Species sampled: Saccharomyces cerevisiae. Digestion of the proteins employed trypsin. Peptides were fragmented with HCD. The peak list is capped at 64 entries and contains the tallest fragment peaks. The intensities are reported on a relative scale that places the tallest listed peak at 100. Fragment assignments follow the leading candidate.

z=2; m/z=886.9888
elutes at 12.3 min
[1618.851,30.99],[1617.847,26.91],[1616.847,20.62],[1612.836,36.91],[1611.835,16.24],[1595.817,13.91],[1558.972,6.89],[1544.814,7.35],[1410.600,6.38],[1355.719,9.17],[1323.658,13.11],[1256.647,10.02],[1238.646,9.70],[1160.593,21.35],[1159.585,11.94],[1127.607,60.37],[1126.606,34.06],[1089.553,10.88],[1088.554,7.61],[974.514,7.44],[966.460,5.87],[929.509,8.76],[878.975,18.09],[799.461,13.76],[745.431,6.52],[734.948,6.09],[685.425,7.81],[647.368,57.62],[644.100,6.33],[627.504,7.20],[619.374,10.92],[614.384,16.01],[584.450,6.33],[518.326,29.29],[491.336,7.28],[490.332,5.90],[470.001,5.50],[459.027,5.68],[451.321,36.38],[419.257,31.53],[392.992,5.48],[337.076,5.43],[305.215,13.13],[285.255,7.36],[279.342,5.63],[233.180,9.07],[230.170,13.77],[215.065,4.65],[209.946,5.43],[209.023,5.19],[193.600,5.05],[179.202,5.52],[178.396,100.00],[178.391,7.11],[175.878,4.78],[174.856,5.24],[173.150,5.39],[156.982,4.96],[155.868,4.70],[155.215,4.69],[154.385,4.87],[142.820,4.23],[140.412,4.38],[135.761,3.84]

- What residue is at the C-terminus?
  That is lysine (K).

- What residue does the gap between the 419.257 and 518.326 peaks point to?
  Gap: 99.069 | Match: valine (V) | Residue mass: 99.068

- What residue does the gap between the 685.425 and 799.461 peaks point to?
  The gap equals 114.036 and corresponds to asparagine (N), which has a residue mass of 114.043.

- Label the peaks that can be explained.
  451.321 [y1 +K[TMTpro]] | 614.384 [y2 +Y] | 685.425 [y3 +A] | 799.461 [y4 +N] | 1126.606 [y7 +PTE] | 419.257 [b1 +[TMTpro]-N] | 518.326 [b2 +V] | 647.368 [b3 +E] | 974.514 [b6 +PTE] | 1088.554 [b7 +N] | 1159.585 [b8 +A] | 490.332 [a2] | 619.374 [a3] | 305.215 [cleaved tag]

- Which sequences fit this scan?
  * [TMTpro]-NVEPTENAYK[TMTpro], probability 0.99

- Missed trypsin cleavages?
  No missed sites.

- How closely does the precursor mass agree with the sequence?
  Expected m/z 886.9874; deviation +1.6 ppm.

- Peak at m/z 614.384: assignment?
  You are looking at y2 at m/z 614.384, which corresponds to the last 2 residues (YK), charge 1+.

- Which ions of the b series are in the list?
  b1, b2, b3, b6, b7 and b8.